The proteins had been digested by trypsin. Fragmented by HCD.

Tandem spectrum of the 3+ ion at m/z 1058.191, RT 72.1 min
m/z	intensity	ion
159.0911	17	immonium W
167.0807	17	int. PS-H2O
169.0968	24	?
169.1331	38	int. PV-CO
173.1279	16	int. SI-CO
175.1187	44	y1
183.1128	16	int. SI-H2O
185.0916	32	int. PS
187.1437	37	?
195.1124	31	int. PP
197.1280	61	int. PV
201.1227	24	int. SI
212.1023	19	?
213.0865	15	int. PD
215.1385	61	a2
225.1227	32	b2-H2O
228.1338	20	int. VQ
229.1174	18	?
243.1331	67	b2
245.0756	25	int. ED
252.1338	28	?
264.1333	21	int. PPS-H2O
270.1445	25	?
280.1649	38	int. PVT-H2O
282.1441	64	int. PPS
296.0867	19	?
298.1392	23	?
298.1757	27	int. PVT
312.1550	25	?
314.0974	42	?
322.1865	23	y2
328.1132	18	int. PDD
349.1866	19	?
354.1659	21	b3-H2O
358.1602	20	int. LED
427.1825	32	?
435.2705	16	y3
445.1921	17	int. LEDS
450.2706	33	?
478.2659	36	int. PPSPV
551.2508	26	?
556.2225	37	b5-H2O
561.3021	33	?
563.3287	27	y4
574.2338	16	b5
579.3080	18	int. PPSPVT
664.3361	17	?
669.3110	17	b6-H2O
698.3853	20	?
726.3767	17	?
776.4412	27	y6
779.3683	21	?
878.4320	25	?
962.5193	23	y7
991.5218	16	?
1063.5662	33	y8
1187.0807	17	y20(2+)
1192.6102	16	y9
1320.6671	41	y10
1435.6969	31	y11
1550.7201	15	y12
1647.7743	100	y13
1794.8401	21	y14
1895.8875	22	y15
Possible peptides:
1. ELEDSIIPPSPVTFPDDQETWNVQLFR 0.99
PTMs: none
Molecular formula: C144H214N34O47
Matched intensity: 71%
Bond coverage: 17 of 26
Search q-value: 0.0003
Order taken from the database: E1-L2, E3-S5, P8-V12, N22-V23